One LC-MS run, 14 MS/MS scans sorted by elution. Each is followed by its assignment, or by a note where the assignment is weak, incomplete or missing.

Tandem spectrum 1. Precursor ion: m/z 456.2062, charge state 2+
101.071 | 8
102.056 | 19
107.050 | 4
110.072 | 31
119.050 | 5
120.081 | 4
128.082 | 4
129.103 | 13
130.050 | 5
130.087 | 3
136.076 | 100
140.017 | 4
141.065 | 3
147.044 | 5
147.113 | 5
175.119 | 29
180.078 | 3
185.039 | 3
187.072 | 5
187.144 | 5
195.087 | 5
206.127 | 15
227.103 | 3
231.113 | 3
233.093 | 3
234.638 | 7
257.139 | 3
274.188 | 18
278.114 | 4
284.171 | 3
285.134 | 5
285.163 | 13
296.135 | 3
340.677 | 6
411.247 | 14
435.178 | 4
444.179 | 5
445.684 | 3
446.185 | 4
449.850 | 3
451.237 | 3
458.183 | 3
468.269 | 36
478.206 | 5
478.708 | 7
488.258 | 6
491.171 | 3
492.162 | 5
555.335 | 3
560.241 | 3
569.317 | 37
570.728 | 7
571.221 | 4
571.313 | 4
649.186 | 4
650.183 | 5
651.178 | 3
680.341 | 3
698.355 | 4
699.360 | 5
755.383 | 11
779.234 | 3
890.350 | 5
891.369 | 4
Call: EFM(ox)NQAR - 85%
Formula: C37H58N12O13S; Precursor mass error: +1.3 ppm
Annotation: 101.071 -> immonium Q | 102.056 -> a1 | 120.081 -> immonium F | 175.119 -> y1 | 488.258 -> y4

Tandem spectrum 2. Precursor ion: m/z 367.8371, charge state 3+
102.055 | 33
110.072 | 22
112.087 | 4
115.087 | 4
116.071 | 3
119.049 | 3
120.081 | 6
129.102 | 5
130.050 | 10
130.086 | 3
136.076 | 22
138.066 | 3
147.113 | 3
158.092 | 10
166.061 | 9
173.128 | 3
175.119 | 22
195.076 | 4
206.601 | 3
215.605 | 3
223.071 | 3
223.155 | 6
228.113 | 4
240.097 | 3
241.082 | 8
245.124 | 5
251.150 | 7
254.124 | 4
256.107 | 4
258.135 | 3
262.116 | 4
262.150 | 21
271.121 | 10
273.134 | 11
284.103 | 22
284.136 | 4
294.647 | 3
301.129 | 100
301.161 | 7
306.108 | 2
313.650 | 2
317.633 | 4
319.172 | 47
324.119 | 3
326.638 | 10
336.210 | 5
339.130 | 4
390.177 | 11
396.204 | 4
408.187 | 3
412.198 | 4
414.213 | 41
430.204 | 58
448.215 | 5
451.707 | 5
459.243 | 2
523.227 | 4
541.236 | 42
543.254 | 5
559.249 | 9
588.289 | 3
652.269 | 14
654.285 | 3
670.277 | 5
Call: (pyro)-QGWTTPEGSR - 99%
Formula: C47H68N14O17; Precursor mass error: +0.7 ppm; Species: Homo sapiens
Annotation: 102.055 -> immonium E | 112.087 -> immonium R-17 | 158.092 -> y1-17 | 175.119 -> y1 | 215.605 -> y4-18^2 | 245.124 -> y2-17 | 262.150 -> y2 | 273.134 -> y5^2 | 301.161 -> y3-18 | 319.172 -> y3 | 430.204 -> y4-18 | 448.215 -> y4 | 654.285 -> b6

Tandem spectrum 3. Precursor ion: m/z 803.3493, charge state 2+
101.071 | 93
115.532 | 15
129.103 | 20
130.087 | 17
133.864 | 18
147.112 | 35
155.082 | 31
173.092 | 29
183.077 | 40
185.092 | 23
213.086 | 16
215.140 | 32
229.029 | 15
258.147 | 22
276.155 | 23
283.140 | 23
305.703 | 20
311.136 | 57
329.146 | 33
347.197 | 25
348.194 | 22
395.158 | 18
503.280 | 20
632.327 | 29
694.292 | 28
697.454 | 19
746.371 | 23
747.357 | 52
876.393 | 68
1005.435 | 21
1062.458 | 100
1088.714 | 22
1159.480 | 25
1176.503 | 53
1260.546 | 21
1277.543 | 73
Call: EAQTNGEEDENLEK - 99%
Formula: C63H100N18O31; Precursor mass error: +2.4 ppm
Annotation: 101.071 -> immonium Q | 129.103 -> y1-18 | 130.087 -> y1-17 | 147.112 -> y1 | 173.092 -> a2 | 183.077 -> b2-18 | 258.147 -> y2-18 | 276.155 -> y2 | 311.136 -> b3-18 | 329.146 -> b3 | 503.280 -> y4 | 632.327 -> y5 | 694.292 -> y12-18^2 | 747.357 -> y6 | 876.393 -> y7 | 1005.435 -> y8 | 1062.458 -> y9 | 1159.480 -> y10-17 | 1176.503 -> y10 | 1277.543 -> y11

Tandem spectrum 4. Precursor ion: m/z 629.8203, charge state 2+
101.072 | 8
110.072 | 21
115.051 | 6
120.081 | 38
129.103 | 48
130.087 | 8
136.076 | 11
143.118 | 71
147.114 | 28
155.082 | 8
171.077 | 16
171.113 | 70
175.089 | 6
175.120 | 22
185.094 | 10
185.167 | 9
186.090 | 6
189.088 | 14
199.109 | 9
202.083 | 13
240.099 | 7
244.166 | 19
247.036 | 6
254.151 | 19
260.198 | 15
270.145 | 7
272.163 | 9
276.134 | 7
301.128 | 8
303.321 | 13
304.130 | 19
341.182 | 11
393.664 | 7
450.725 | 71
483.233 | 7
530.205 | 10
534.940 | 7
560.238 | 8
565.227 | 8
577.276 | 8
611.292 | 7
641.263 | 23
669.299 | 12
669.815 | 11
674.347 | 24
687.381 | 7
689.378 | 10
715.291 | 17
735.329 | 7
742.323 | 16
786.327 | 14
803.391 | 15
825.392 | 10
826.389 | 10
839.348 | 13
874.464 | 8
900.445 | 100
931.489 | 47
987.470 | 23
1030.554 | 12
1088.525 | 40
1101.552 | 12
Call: AVTSPEGQNDLK - 99%
Formula: C52H87N15O21; Precursor mass error: +4.7 ppm
Annotation: 101.072 -> immonium Q | 129.103 -> y1-18 | 130.087 -> y1-17 | 143.118 -> a2 | 147.114 -> y1 | 171.077 -> int(TS-18) | 171.113 -> b2 | 185.094 -> int(SP) | 189.088 -> int(TS) | 244.166 -> a3 | 254.151 -> b3-18 | 260.198 -> y2 | 272.163 -> b3 | 341.182 -> b4-18 | 450.725 -> y8^2 | 674.347 -> y6 | 803.391 -> y7 | 900.445 -> y8 | 987.470 -> y9 | 1088.525 -> y10
Further peaks fit a co-eluting peptide: TPTDDANAAVGGQDTTKPK, charge 3, m/z 629.64; its peaks: 199.109 -> b2 | 715.291 -> b7 | 786.327 -> b8 | 874.464 -> y8 | 931.489 -> y9 | 1030.554 -> y10

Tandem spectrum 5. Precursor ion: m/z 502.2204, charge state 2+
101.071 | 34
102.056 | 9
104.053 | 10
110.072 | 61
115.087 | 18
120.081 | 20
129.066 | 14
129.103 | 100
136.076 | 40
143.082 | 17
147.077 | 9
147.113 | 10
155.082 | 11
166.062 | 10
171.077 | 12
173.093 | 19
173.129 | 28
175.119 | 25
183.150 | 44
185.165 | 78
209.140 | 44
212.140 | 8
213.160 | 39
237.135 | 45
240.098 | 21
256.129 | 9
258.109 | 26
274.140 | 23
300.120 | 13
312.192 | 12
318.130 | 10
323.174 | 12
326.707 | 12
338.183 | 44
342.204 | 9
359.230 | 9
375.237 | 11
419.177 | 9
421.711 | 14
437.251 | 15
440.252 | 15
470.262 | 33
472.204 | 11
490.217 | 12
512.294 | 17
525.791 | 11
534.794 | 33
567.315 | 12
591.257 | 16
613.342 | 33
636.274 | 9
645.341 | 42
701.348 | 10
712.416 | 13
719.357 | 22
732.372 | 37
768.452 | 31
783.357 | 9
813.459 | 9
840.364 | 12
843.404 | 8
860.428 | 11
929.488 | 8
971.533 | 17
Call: YGFNTNC(cam)K - 90%
Formula: C43H62N12O14S; Precursor mass error: +3.3 ppm
Annotation: 120.081 -> immonium F | 129.103 -> y1-18 | 136.076 -> immonium Y | 147.113 -> y1 | 636.274 -> y5 | 783.357 -> y6 | 840.364 -> y7

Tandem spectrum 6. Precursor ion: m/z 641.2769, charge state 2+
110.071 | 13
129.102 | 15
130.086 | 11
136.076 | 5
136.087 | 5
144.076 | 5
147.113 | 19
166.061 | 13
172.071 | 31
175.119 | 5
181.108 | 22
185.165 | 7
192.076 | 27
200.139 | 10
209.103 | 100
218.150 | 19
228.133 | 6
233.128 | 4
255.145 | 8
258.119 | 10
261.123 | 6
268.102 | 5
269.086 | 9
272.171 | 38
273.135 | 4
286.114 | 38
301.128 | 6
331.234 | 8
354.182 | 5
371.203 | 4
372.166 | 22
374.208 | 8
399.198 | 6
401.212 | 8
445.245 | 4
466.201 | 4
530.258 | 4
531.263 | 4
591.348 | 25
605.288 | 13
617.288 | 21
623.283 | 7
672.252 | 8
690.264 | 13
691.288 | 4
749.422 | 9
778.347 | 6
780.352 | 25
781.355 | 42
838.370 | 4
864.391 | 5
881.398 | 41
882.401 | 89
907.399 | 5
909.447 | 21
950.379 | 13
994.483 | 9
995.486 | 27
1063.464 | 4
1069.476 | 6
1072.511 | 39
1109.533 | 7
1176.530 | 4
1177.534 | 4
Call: LGGM(ox)ESLNEC(cam)R - 90%
Formula: C49H84N16O20S2; Precursor mass error: -7.5 ppm
Annotation: 175.119 -> y1 | 200.139 -> a3 | 228.133 -> b3 | 778.347 -> y6 | 907.399 -> y7
Further peaks fit a co-eluting peptide: NGNITYSEEPR, charge 2, m/z 640.30; its peaks: 172.071 -> b2 | 272.171 -> y2 | 286.114 -> b3 | 399.198 -> b4 | 401.212 -> y3 | 530.258 -> y4 | 617.288 -> y5 | 780.352 -> y6 | 881.398 -> y7 | 994.483 -> y8

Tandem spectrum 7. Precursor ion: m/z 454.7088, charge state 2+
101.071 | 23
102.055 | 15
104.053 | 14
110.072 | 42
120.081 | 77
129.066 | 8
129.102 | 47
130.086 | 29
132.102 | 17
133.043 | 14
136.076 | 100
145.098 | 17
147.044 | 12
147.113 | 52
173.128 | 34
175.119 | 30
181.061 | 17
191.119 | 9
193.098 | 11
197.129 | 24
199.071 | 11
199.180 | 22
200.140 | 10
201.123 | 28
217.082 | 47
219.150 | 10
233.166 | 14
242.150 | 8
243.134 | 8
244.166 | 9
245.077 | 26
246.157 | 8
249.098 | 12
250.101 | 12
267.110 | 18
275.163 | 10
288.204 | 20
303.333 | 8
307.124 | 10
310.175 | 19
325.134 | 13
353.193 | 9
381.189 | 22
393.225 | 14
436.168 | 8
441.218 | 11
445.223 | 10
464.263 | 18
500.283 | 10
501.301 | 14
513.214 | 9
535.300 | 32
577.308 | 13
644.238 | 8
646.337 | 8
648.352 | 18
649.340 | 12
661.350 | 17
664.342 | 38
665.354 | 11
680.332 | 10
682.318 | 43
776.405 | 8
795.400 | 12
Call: DEEAAFAR - 99%
Formula: C38H57N11O15; Precursor mass error: -0.6 ppm
Annotation: 102.055 -> immonium E | 120.081 -> immonium F | 175.119 -> y1 | 217.082 -> a2 | 245.077 -> b2 | 246.157 -> y2 | 393.225 -> y3 | 464.263 -> y4 | 535.300 -> y5 | 646.337 -> y6-18 | 664.342 -> y6

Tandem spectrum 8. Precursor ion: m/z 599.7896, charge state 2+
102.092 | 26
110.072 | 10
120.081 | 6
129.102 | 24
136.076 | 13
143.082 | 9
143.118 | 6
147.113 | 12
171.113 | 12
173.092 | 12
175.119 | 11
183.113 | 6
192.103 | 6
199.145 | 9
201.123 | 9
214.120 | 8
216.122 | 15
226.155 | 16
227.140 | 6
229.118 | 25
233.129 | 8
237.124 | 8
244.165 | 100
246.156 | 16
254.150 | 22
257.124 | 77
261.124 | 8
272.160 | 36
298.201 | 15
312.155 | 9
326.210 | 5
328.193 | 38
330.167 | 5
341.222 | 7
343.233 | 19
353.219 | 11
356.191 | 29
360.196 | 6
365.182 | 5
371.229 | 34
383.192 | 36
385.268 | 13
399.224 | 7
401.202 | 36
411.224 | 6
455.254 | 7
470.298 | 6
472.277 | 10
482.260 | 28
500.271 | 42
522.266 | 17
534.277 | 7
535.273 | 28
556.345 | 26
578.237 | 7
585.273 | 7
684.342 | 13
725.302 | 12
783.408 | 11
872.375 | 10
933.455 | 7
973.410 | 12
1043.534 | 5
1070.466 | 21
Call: KPTFFGC(cam)DAR - 90%
Formula: C53H79N15O15S; Precursor mass error: +3.8 ppm
Annotation: 120.081 -> immonium F | 175.119 -> y1 | 226.155 -> b2 | 246.156 -> y2 | 578.237 -> y5 | 725.302 -> y6 | 872.375 -> y7 | 973.410 -> y8 | 1070.466 -> y9

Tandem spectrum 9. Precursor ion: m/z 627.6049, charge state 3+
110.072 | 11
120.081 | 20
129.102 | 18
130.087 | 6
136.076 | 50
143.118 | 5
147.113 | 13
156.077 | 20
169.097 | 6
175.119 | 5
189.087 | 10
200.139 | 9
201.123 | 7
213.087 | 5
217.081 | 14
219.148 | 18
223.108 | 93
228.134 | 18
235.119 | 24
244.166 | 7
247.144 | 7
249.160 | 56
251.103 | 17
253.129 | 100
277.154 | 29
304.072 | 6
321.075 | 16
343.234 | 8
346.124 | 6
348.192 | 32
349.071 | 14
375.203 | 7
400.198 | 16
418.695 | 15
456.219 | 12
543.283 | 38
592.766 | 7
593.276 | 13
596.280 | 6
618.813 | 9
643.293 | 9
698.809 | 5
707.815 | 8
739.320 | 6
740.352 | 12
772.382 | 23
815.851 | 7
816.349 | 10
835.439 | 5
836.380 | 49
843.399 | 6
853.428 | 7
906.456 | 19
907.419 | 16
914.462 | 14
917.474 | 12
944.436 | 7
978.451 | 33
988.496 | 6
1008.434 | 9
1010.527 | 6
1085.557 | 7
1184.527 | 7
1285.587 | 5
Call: SYSEETSEDIFHGHDK - 99%
Formula: C80H113N21O32; Precursor mass error: +3.6 ppm
Annotation: 110.072 -> immonium H | 120.081 -> immonium F | 129.102 -> y1-18 | 130.087 -> y1-17 | 136.076 -> immonium Y | 147.113 -> y1 | 223.108 -> a2 | 251.103 -> b2 | 346.124 -> int(SEE) | 456.219 -> y4 | 592.766 -> y10^2 | 593.276 -> y5 | 643.293 -> y11^2 | 698.809 -> y12-18^2 | 707.815 -> y12^2 | 740.352 -> y6 | 815.851 -> y14^2 | 816.349 -> y14^2 isotope | 853.428 -> y7 | 1184.527 -> y10 | 1285.587 -> y11

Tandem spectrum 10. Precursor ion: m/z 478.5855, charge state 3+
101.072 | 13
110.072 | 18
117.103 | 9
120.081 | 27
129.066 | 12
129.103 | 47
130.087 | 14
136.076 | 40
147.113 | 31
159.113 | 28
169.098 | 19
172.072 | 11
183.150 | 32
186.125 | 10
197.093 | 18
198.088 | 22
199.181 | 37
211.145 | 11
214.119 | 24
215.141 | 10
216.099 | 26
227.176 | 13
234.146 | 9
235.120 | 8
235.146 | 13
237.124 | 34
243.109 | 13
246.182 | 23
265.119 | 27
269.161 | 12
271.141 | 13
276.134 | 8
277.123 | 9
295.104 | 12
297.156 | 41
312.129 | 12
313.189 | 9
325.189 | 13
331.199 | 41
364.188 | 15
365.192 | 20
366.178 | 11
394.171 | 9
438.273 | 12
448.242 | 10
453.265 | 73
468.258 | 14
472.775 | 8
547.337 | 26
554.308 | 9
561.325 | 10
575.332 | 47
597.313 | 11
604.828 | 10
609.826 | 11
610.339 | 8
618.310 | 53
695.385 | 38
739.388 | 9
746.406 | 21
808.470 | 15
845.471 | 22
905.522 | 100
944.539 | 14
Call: SQRPQFELSDVK - 90%
Formula: C62H100N18O21; Precursor mass error: +2.5 ppm
Annotation: 101.072 -> immonium Q | 120.081 -> immonium F | 129.103 -> y1-18 | 130.087 -> y1-17 | 147.113 -> y1 | 198.088 -> b2-18 | 216.099 -> b2 | 246.182 -> y2 | 448.242 -> y4 | 561.325 -> y5 | 597.313 -> b5 | 609.826 -> y10^2

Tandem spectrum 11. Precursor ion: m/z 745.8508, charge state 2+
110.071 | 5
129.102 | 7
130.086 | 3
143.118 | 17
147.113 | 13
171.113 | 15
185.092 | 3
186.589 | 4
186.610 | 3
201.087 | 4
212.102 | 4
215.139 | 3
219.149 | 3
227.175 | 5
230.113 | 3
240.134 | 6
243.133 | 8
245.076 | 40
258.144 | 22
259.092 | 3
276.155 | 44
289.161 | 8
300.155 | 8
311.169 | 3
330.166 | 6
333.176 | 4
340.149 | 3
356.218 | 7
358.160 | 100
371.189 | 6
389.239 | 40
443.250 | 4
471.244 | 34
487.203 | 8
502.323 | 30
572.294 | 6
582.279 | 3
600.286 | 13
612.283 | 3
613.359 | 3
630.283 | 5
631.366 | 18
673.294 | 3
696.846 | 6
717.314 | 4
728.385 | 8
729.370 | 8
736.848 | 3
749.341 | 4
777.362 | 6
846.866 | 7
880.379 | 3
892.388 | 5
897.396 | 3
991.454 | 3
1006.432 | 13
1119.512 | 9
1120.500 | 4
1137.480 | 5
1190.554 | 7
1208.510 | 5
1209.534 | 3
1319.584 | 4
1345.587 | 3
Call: EELQEIHAFSC(cam)K - 80%
Annotation: 110.071 -> immonium H | 129.102 -> y1-18 | 130.086 -> y1-17 | 147.113 -> y1 | 259.092 -> b2 | 612.283 -> y5 | 736.848 -> prec-18^2 | 749.341 -> y6 | 991.454 -> y8 | 1119.512 -> y9
Further peaks fit a co-eluting peptide: QTVLTPSYHAEQYSPEDNR, charge 3, m/z 745.68; its peaks: 230.113 -> b2 | 289.161 -> y2 | 630.283 -> y5 | 717.314 -> y6 | 880.379 -> y7 | 1137.480 -> y9 | 1208.510 -> y10

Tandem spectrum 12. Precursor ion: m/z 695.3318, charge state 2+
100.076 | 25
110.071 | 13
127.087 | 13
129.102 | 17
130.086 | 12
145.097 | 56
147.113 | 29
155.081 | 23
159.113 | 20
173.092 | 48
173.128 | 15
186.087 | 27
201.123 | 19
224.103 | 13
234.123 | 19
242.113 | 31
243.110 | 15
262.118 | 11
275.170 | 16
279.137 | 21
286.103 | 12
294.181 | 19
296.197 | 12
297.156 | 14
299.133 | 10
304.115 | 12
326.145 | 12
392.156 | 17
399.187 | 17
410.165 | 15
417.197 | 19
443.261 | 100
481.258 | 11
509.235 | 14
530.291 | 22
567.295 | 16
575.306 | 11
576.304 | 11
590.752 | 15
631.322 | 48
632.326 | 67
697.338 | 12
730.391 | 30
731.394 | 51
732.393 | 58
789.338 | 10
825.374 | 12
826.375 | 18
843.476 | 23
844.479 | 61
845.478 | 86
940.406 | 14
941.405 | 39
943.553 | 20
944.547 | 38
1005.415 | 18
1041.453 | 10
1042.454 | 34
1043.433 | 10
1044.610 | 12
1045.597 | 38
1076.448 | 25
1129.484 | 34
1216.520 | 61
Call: LSIATDYSNDYK - 90%
Formula: C61H92N14O23; Precursor mass error: +2.2 ppm
Annotation: 129.102 -> y1-18 | 130.086 -> y1-17 | 147.113 -> y1 | 173.128 -> a2 | 201.123 -> b2 | 296.197 -> b3-18 | 789.338 -> y6 | 1005.415 -> y8 | 1076.448 -> y9

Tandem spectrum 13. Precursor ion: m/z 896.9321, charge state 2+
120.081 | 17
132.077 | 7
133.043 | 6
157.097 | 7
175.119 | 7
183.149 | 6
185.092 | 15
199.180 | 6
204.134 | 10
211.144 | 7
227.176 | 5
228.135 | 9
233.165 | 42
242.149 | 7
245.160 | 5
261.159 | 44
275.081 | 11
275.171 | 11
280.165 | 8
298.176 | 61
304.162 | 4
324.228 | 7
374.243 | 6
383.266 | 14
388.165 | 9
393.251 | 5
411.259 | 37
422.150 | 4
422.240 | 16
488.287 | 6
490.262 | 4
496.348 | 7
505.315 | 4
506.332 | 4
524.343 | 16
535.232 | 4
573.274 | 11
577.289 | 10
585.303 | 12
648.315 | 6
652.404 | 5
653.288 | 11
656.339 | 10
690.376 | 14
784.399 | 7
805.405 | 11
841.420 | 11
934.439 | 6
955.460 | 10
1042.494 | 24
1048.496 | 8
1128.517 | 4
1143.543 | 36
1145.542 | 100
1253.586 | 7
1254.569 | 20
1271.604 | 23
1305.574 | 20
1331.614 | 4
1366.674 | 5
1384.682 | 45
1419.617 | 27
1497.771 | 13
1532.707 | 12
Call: FIINC(cam)PNEDLSSVER - 99%
Formula: C76H121N21O27S; Precursor mass error: +2.0 ppm
Annotation: 120.081 -> immonium F | 133.043 -> immonium C(cam) | 175.119 -> y1 | 199.180 -> int(II-28) | 227.176 -> int(II) | 228.135 -> int(IN) | 233.165 -> a2 | 261.159 -> b2 | 275.081 -> int(NC(cam)) | 304.162 -> y2 | 374.243 -> b3 | 388.165 -> int(INC(cam)) | 488.287 -> b4 | 490.262 -> y4 | 573.274 -> y10^2 | 577.289 -> y5 | 648.315 -> b5 | 653.288 -> y11^2 | 690.376 -> y6 | 805.405 -> y7 | 934.439 -> y8 | 1048.496 -> y9 | 1128.517 -> y10-17 | 1145.542 -> y10 | 1305.574 -> y11 | 1419.617 -> y12 | 1532.707 -> y13

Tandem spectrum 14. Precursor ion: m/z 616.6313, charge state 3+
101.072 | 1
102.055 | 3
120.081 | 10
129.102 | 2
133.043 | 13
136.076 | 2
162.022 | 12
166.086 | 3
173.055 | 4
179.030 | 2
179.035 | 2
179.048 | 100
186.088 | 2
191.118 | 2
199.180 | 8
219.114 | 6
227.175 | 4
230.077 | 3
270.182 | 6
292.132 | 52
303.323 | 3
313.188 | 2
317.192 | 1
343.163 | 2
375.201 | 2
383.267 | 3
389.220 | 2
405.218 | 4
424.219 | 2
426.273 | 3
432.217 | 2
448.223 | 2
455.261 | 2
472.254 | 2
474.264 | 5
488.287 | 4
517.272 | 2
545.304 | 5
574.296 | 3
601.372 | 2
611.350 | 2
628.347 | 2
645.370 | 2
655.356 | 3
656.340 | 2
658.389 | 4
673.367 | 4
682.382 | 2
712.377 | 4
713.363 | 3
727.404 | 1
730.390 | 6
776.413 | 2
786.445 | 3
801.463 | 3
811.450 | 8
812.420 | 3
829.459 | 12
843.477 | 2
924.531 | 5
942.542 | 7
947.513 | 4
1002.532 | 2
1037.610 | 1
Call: (ac)-MNTEGASLSEQLLDAAR - 90%
Formula: C75H126N22O30S; Precursor mass error: -0.6 ppm
Annotation: 101.072 -> immonium Q | 102.055 -> immonium E | 317.192 -> y3 | 432.217 -> y4 | 545.304 -> y5 | 658.389 -> y6 | 786.445 -> y7 | 1002.532 -> y9

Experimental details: Proteolysis was carried out with trypsin. For these spectra the fragmentation method was HCD.